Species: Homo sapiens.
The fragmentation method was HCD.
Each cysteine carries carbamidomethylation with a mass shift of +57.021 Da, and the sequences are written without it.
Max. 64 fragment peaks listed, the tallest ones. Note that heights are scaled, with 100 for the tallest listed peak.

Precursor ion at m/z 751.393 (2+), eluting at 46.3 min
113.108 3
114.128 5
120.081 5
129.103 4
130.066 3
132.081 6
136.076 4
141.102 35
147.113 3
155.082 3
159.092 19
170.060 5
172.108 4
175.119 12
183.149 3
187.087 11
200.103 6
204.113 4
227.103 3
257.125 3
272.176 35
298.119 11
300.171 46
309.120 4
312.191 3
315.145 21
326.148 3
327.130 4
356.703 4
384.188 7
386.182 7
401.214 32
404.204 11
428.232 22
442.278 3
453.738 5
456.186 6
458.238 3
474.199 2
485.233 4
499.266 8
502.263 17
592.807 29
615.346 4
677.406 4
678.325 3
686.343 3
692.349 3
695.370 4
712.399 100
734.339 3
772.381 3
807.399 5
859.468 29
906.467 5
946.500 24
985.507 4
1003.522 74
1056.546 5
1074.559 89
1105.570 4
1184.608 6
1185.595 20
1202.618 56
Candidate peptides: {"IWQAGSFPITPER": 0.99}
Theoretical neutral mass: 1500.7725 Da | Matched intensity: 81% | Cleavages seen: 10 of 12
Labelled peaks: 175.119 y1; 401.214 y3; 502.263 y4; 615.346 y5; 712.399 y6; 356.703 y6++; 859.468 y7; 946.500 y8; 1003.522 y9; 1074.559 y10; 1202.618 y11; 300.171 b2; 428.232 b3; 499.266 b4; 384.188 y3-NH3; 485.233 y4-NH3; 695.370 y6-NH3; 985.507 y9-H2O; 1056.546 y10-H2O; 1184.608 y11-H2O; 1185.595 y11-NH3; 592.807 y11-H2O++; 686.343 y12-NH3++; 772.381 b7-H2O; 272.176 a2; 172.108 internal QA-CO; 200.103 internal QA; 227.103 internal PE; 257.125 internal QAG; 312.191 internal PIT; 315.145 internal WQ; 386.182 internal WQA; 120.081 imm F; 159.092 imm W